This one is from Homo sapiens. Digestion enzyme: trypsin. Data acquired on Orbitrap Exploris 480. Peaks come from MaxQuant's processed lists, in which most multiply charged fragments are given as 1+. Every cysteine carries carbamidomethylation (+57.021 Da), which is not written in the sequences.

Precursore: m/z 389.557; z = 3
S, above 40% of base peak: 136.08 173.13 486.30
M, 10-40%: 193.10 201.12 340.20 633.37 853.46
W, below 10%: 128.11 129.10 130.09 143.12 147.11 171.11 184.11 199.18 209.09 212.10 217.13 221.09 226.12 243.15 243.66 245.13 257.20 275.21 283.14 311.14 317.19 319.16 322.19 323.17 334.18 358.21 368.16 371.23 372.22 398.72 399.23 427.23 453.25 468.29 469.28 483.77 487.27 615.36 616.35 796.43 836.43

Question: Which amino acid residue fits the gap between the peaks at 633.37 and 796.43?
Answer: A residue mass of 163.06, that of tyrosine (Y), matches the observed gap of 163.06.

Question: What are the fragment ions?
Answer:
147.11,y1+ +K
275.21,y2+ +K
486.30,y4+ +PN
243.66,y4++
633.37,y5+ +F
317.19,y5++
796.43,y6+ +Y
398.72,y6++
853.46,y7+ +G
427.23,y7++
483.77,y8++ +L
201.12,b2+ +SL
371.23,b4+ +LG
129.10,y1-H2O+
130.09,y1-NH3+
257.20,y2-H2O+
372.22,y3-NH3+
468.29,y4-H2O+
469.28,y4-NH3+
616.35,y5-NH3+
836.43,y7-NH3+
173.13,a2+
143.12,internal LG-CO
171.11,internal LG
184.11,internal PN-CO
193.10,internal GY-CO
212.10,internal PN
217.13,internal FP-CO
221.09,internal GY
243.15,internal NK
245.13,internal FP
283.14,internal YF-CO
311.14,internal YF
334.18,internal LGY
340.20,internal PNK
368.16,internal GYF
487.27,internal FPNK
136.08,immonium Y

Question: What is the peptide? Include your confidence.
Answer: {"SLLGYFPNKK": "high"}